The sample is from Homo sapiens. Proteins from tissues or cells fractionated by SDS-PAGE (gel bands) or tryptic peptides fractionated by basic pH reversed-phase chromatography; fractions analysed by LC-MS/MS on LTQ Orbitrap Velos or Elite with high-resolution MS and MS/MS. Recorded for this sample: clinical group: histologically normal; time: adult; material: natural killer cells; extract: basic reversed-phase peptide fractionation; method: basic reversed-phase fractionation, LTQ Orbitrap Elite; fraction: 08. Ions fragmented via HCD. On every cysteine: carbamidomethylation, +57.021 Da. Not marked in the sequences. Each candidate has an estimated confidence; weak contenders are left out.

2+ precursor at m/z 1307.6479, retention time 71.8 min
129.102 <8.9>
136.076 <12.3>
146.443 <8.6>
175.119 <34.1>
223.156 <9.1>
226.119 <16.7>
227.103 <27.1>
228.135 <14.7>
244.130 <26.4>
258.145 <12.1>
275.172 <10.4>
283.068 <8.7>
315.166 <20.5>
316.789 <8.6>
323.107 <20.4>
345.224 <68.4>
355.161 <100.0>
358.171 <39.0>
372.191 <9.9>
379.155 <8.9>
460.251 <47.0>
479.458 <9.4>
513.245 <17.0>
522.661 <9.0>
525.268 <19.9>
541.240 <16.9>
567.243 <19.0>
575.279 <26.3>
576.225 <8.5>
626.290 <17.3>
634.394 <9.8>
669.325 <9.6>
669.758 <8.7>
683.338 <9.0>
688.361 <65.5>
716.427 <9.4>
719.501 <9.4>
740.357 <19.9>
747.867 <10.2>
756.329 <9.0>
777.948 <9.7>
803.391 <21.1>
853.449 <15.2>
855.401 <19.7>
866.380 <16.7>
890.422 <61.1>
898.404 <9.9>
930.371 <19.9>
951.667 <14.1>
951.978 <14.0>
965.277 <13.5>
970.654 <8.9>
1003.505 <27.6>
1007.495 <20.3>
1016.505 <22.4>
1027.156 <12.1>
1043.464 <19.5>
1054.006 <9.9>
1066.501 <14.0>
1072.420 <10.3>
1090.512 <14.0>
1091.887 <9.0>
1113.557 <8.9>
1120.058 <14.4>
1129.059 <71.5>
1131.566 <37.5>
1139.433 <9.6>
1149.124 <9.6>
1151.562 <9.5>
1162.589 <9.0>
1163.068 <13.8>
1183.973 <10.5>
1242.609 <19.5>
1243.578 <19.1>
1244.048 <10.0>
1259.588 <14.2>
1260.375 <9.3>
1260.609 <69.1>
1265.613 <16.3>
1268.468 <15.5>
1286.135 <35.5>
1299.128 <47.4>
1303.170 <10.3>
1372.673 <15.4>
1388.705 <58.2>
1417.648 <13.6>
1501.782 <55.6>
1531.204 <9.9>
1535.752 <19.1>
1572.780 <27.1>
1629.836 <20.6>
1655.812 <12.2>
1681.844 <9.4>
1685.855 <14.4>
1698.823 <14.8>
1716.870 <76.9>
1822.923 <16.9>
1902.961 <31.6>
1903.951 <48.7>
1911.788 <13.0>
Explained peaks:
175.119  y(1)
345.224  y(3)
460.251  y(4)
575.279  y(5)
688.361  y(6)
803.391  y(7)
890.422  y(8)
1003.505  y(9)
1131.566  y(10)
1260.609  y(11)
1388.705  y(12)
1501.782  y(13)
1629.836  y(14)
1716.870  y(15)
1902.961  y(16)
951.978  y(16)^2
1129.059  y(19)^2
1242.609  y(21)^2
244.130  b(2)
358.171  b(3)
898.404  b(7)
1113.557  y(10)-H2O
1243.578  y(11)-NH3
1007.495  y(17)-NH3^2
1120.058  y(19)-H2O^2
226.119  b(2)-H2O
567.243  b(5)-NH3
669.325  b(11)-NH3^2
1299.128  prec-NH3^2
227.103  int PE
228.135  int LN
258.145  int KE
355.161  int PEQ
541.240  int PEQW
756.329  int PEQWSQ
1903.951  y(16) 13C
Assignment: (carb)-SLNPEQWSQLKEQISDIDDAVR, confident, 99%
Modified residues: carbamylation on the N-terminus | Elemental formula: C111H176N32O41 | Share of listed intensity explained: 60% | Cleavages seen: 18 of 21 | Protein: Activated RNA polymerase II transcriptional coactivator p15 (SUB1, P53999) | Measured neutral mass: 2613.281 Da | Residues whose order the peaks leave open: P4-Q6, A20-V21